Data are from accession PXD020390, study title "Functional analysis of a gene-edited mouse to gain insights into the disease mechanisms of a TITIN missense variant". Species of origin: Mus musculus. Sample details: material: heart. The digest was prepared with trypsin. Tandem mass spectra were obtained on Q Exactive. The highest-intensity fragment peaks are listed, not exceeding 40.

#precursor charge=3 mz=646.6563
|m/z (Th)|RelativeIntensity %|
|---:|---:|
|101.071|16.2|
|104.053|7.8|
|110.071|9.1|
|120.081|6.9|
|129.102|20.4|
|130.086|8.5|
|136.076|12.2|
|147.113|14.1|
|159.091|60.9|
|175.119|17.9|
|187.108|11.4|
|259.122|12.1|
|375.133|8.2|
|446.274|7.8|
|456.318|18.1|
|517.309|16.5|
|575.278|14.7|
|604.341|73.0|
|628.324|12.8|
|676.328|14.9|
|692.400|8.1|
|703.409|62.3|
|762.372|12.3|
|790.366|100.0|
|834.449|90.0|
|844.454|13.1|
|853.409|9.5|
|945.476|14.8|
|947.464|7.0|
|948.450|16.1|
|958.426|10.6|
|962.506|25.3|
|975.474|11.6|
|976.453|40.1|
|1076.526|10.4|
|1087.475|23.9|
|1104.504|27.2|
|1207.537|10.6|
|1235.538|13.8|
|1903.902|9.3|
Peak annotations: immonium Q (101.07) | immonium M (104.05) | immonium W (159.09) | y1 (175.12) | internal-VS (187.11) | y4 (446.27) | y5 (517.31) | b5 (575.28) | y6 (604.34) | b6 (676.33) | y7 (703.41) | a7 (762.37) | b7 (790.37) | y8 (834.45) | y9-NH3 (945.48) | a8 (948.45) | b8-H2O (958.43) | y9 (962.51) | b8 (976.45) | b9-NH3 (1087.48) | b9 (1104.50) | b10 (1235.54)
Plausible peptides:
- RDTTTTNWQMVSATVAR, 99%
Chemical formula: C80H132N26O28S | Monoisotopic mass: 1936.9425 Da | Share of listed intensity explained: 77% | Source protein: Titin (Ttn, A2ASS6) | Protein positions: 26234-26250 | Protein's organism: Mus musculus | Order not shown by the fragments: R1-T5, T14-A16